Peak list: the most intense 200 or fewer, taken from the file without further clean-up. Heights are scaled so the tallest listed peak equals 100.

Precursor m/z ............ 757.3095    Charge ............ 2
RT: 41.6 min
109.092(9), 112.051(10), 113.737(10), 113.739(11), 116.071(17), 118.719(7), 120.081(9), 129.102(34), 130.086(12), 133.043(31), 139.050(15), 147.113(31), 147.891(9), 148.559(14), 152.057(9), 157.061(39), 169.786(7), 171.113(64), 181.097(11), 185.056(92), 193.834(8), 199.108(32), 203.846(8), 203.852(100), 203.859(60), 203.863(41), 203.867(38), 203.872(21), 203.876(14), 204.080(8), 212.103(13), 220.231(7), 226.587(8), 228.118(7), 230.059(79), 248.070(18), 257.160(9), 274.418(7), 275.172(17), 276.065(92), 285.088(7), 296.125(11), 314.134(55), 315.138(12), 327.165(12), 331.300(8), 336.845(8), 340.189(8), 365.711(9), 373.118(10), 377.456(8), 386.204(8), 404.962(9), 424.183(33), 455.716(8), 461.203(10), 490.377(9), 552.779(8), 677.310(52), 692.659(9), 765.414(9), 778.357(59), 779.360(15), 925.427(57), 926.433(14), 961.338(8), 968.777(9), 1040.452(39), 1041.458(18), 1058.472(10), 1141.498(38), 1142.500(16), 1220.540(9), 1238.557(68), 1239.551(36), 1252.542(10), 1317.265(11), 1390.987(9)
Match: C(+57.02)DPTDFTGTDEQK
Est. probability: 0.99
Modified residues: carbamidomethylation on C1
Mass error: +0.4 ppm
Explained intensity: 44%
Bond coverage: 8 of 12
Measured neutral mass: 1512.604 Da
Order not fixed by the main ion series: C1-D2, G8-E11
Matched peaks: 276.07: b2, 1238.56: y11, 778.36: y7, 925.43: y8, 314.13: int DPT, 677.31: y6, 1040.45: y9, 1141.50: y10, 1239.55: y11 isotope, 129.10: y1-H2O, 133.04: a1, 147.11: y1, 1041.46: y9 isotope, 248.07: a2, 275.17: y2, 1142.50: y10 isotope, 779.36: y7 isotope, 926.43: y8 isotope, 130.09: y1-NH3, 315.14: int DPT isotope, 296.13: int DPT-H2O, 461.20: int PTDF, 373.12: b3, 257.16: y2-H2O, 1220.54: y11-H2O, 120.08: immonium F, 386.20: y3-H2O

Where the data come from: The proteins were cleaved with trypsin. Instrument used: Q Exactive.